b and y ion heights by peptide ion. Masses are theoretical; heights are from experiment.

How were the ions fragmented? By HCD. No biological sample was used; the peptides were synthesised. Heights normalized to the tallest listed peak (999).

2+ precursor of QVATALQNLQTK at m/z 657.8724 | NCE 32
> mz[147.113]=200 (y1+)
> mz[228.134]=799 (b2+)
> mz[248.160]=529 (y2+)
> mz[299.171]=340 (b3+)
> mz[376.219]=380 (y3+)
> mz[400.219]=70 (b4+)
> mz[422.748]=80 (y7++)
> mz[458.267]=30 (y8++)
> mz[471.256]=40 (b5+)
> mz[489.303]=300 (y4+)
> mz[508.790]=30 (y9++)
> mz[584.340]=30 (b6+)
> mz[603.346]=549 (y5+)
> mz[712.399]=80 (b7+)
> mz[731.405]=579 (y6+)
> mz[844.489]=729 (y7+)
> mz[915.526]=569 (y8+)
> mz[939.526]=10 (b9+)
> mz[1016.573]=470 (y9+)
> mz[1087.611]=999 (y10+)
> mz[1186.679]=50 (y11+)

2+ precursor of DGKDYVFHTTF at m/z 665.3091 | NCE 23
> mz[267.134]=500 (y2+)
> mz[416.178]=250 (b4+)
> mz[505.241]=500 (y4+)
> mz[532.246]=749 (b9++)
> mz[582.770]=999 (b10++)
> mz[607.796]=999 (y10++)
> mz[652.309]=500 (y5+)
> mz[678.309]=500 (b6+)
> mz[962.437]=250 (b8+)
> mz[1029.468]=500 (y8+)

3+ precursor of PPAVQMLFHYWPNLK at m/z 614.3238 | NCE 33
> mz[147.113]=506 (y1+)
> mz[195.113]=82 (b2+)
> mz[260.197]=274 (y2+)
> mz[266.150]=96 (b3+)
> mz[365.218]=164 (b4+)
> mz[374.240]=137 (y3+)
> mz[471.293]=999 (y4+)
> mz[479.251]=315 (y7++)
> mz[493.277]=192 (b5+)
> mz[511.268]=588 (b9++)
> mz[552.785]=41 (y8++)
> mz[592.800]=383 (b10++)
> mz[609.327]=55 (y9++)
> mz[624.317]=274 (b6+)
> mz[657.372]=465 (y5+)
> mz[674.847]=68 (y10++)
> mz[685.839]=287 (b11++)
> mz[734.366]=68 (b12++)
> mz[737.401]=246 (b7+)
> mz[738.876]=123 (y11++)
> mz[788.411]=233 (y12++)
> mz[791.387]=164 (b13++)
> mz[820.435]=465 (y6+)
> mz[823.929]=178 (y13++)
> mz[847.929]=41 (b14++)
> mz[872.456]=397 (y14++)
> mz[884.470]=342 (b8+)
> mz[957.494]=233 (y7+)
> mz[1021.529]=96 (b9+)
> mz[1104.562]=164 (y8+)
> mz[1184.592]=55 (b10+)
> mz[1217.647]=82 (y9+)
> mz[1348.687]=68 (y10+)
> mz[1370.671]=55 (b11+)

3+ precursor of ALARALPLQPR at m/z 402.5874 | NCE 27
> mz[136.589]=30 (y2++)
> mz[175.119]=120 (y1+)
> mz[185.128]=90 (b2+)
> mz[242.156]=30 (b5++)
> mz[272.172]=400 (y2+)
> mz[298.698]=70 (b6++)
> mz[305.687]=390 (y5++)
> mz[347.224]=210 (b7++)
> mz[400.230]=470 (y3+)
> mz[412.267]=150 (b4+)
> mz[475.798]=10 (y8++)
> mz[483.304]=280 (b5+)
> mz[511.317]=999 (y9++)
> mz[513.314]=370 (y4+)
> mz[567.859]=260 (y10++)
> mz[596.388]=749 (b6+)
> mz[610.367]=919 (y5+)
> mz[794.488]=20 (y7+)
> mz[806.525]=110 (b8+)

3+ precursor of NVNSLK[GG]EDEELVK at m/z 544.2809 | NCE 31
> mz[147.113]=500 (y1+)
> mz[214.119]=430 (b2+)
> mz[246.181]=250 (y2+)
> mz[328.162]=90 (b3+)
> mz[359.265]=150 (y3+)
> mz[415.194]=90 (b4+)
> mz[488.308]=150 (y4+)
> mz[552.283]=390 (y8++)
> mz[608.825]=360 (y9++)
> mz[617.350]=250 (y5+)
> mz[652.341]=350 (y10++)
> mz[709.362]=400 (y11++)
> mz[732.377]=539 (y6+)
> mz[758.896]=110 (y12++)
> mz[861.420]=999 (y7+)
> mz[1103.558]=450 (y8+)
> mz[1216.642]=70 (y9+)

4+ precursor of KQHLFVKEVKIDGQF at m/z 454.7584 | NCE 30
> mz[166.086]=999 (y1+)
> mz[254.156]=30 (b4++)
> mz[257.161]=50 (b2+)
> mz[327.690]=40 (b5++)
> mz[377.224]=80 (b6++)
> mz[394.220]=190 (b3+)
> mz[441.271]=40 (b7++)
> mz[450.947]=40 (b11+++)
> mz[489.289]=40 (b12+++)
> mz[505.793]=80 (b8++)
> mz[507.304]=90 (b4+)
> mz[508.296]=200 (b13+++)
> mz[555.327]=150 (b9++)
> mz[619.374]=70 (b10++)
> mz[654.372]=70 (b5+)
> mz[675.916]=130 (b11++)
> mz[753.441]=100 (b6+)
> mz[761.941]=70 (b13++)

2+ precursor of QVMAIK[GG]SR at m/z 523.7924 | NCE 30
> mz[175.119]=60 (y1+)
> mz[228.134]=170 (b2+)
> mz[262.151]=140 (y2+)
> mz[309.190]=40 (y4++)
> mz[344.709]=60 (y5++)
> mz[359.175]=40 (b3+)
> mz[410.229]=90 (y6++)
> mz[430.212]=30 (b4+)
> mz[504.289]=539 (y3+)
> mz[617.373]=480 (y4+)
> mz[688.410]=539 (y5+)
> mz[819.451]=999 (y6+)
> mz[918.519]=40 (y7+)

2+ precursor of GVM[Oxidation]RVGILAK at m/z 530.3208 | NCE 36
> mz[147.113]=999 (y1+)
> mz[157.097]=110 (b2+)
> mz[218.150]=919 (y2+)
> mz[304.133]=20 (b3+)
> mz[308.665]=40 (b6++)
> mz[331.234]=220 (y3+)
> mz[365.207]=50 (b7++)
> mz[421.749]=20 (b8++)
> mz[444.318]=20 (y4+)
> mz[452.276]=30 (y8++)
> mz[460.234]=80 (b4+)
> mz[501.340]=70 (y5+)
> mz[559.302]=50 (b5+)
> mz[600.408]=50 (y6+)
> mz[616.324]=260 (b6+)
> mz[729.408]=819 (b7+)
> mz[756.509]=50 (y7+)
> mz[842.492]=380 (b8+)
> mz[903.544]=50 (y8+)
> mz[913.529]=190 (b9+)